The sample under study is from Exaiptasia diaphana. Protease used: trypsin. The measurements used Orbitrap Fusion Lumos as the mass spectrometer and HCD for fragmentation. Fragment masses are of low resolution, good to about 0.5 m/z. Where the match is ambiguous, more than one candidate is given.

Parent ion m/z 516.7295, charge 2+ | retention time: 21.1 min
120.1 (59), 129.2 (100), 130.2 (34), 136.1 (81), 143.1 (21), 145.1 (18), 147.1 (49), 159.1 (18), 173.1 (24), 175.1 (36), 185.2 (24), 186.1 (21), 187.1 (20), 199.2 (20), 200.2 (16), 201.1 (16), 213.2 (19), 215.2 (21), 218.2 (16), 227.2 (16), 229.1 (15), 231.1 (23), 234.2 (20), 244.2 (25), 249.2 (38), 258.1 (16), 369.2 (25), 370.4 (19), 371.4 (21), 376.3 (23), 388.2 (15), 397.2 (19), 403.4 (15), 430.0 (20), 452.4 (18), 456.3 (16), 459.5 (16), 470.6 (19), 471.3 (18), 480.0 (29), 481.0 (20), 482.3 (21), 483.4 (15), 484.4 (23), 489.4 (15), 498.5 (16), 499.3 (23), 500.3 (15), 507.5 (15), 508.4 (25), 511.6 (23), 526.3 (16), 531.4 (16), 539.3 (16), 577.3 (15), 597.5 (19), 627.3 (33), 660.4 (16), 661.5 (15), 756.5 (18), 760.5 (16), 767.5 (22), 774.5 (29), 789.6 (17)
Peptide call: EEFTEYSK
Estimated confidence: 99%
Runners-up: nothing close
Modified residues: none; Formula: C46H65N9O18; Monoisotopic mass: 1031.4448 Da; Precursor error: -0.3 ppm; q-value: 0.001; From protein: Eukaryotic translation initiation factor 3 subunit J (A0A913YVQ5); Location: 150-157; Protein's organism: Exaiptasia diaphana; Observed mass: 1031.444 Da; Order taken from the database: none
Peaks accounted for:
mz,ion
129.2,y1-H2O
136.1,Imm-Y
120.1,Imm-F
147.1,y1
627.3,y5
774.5,y6
231.1,a2
234.2,y2
397.2,y3
452.4,y7++
526.3,y4
388.2,b3-H2O